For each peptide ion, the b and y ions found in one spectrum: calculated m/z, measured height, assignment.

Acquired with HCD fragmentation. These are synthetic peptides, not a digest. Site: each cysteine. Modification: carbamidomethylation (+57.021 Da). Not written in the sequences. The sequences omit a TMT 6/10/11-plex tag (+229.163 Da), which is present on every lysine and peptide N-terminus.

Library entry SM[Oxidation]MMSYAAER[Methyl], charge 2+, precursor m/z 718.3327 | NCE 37
(189.135 | 1.000) "y1+"
(317.202 | 0.240) "b1+"
(318.177 | 0.030) "y2+"
(389.214 | 0.050) "y3+"
(460.251 | 0.050) "y4+"
(464.238 | 0.040) "b2+"
(595.278 | 0.060) "b3+"
(623.315 | 0.090) "y5+"
(710.347 | 0.140) "y6+"
(726.319 | 0.050) "b4+"
(813.351 | 0.080) "b5+"
(841.387 | 0.110) "y7+"
(972.428 | 0.150) "y8+"
(976.414 | 0.040) "b6+"
(1047.451 | 0.050) "b7+"
(1118.488 | 0.020) "b8+"

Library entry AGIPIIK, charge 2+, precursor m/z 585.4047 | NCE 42
(301.207 | 0.220) "b1+"
(350.252 | 0.010) "y4++"
(358.229 | 1.000) "b2+"
(376.276 | 0.560) "y1+"
(471.313 | 0.630) "b3+"
(489.360 | 0.310) "y2+"
(568.366 | 0.050) "b4+"
(602.444 | 0.050) "y3+"
(681.450 | 0.130) "b5+"
(699.497 | 0.600) "y4+"
(794.534 | 0.030) "b6+"
(812.581 | 0.020) "y5+"
(869.602 | 0.030) "y6+"

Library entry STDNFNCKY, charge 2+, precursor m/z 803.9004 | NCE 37
(317.202 | 0.260) "b1+"
(418.250 | 0.140) "b2+"
(533.277 | 1.000) "b3+"
(539.339 | 0.250) "y2+"
(647.320 | 0.450) "b4+"
(699.370 | 0.520) "y3+"
(713.363 | 0.160) "b8++"
(794.388 | 0.280) "b5+"
(813.413 | 0.370) "y4+"
(908.431 | 0.360) "b6+"
(960.481 | 0.190) "y5+"
(1068.462 | 0.180) "b7+"
(1074.524 | 0.540) "y6+"
(1189.551 | 0.130) "y7+"
(1290.599 | 0.160) "y8+"

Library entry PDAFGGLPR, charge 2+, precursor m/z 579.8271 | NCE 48
(175.119 | 0.551) "y1+"
(272.172 | 0.580) "y2+"
(385.256 | 0.058) "y3+"
(442.250 | 0.985) "b2+"
(499.299 | 0.145) "y5+"
(513.287 | 0.638) "b3+"
(646.367 | 0.101) "y6+"
(660.355 | 0.188) "b4+"
(717.404 | 1.000) "y7+"
(774.398 | 0.609) "b6+"
(832.431 | 0.058) "y8+"
(887.482 | 0.043) "b7+"

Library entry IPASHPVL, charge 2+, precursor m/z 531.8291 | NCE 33
(231.170 | 0.120) "y2+"
(328.223 | 0.790) "y3+"
(343.254 | 0.550) "b1+"
(368.221 | 1.000) "b5++"
(416.748 | 0.200) "b6++"
(440.307 | 0.020) "b2+"
(465.282 | 0.030) "y4+"
(466.282 | 0.440) "b7++"
(511.344 | 0.110) "b3+"
(598.376 | 0.600) "b4+"
(720.404 | 0.060) "y7+"
(735.435 | 0.690) "b5+"

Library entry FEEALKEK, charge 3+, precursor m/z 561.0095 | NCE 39
(376.276 | 1.000) "y1+"
(377.239 | 0.452) "b1+"
(431.792 | 0.177) "y3++"
(488.334 | 0.226) "y4++"
(505.318 | 0.645) "y2+"
(506.281 | 0.306) "b2+"
(523.852 | 0.693) "y5++"
(588.374 | 0.709) "y6++"
(588.855 | 0.516) "b6++"
(635.324 | 0.564) "b3+"
(652.895 | 0.758) "y7++"
(653.376 | 0.709) "b7++"
(706.361 | 0.436) "b4+"
(819.445 | 0.242) "b5+"
(862.576 | 0.097) "y3+"

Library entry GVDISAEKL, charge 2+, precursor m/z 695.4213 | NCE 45
(132.102 | 0.050) "y1+"
(287.192 | 0.190) "b1+"
(386.260 | 0.110) "b2+"
(489.360 | 0.230) "y2+"
(501.287 | 1.000) "b3+"
(614.371 | 0.150) "b4+"
(618.402 | 0.080) "y3+"
(629.874 | 0.020) "b8++"
(689.440 | 0.070) "y4+"
(701.403 | 0.170) "b5+"
(772.440 | 0.130) "b6+"
(776.472 | 0.160) "y5+"
(889.556 | 0.110) "y6+"
(901.483 | 0.130) "b7+"
(1004.583 | 0.030) "y7+"
(1103.651 | 0.030) "y8+"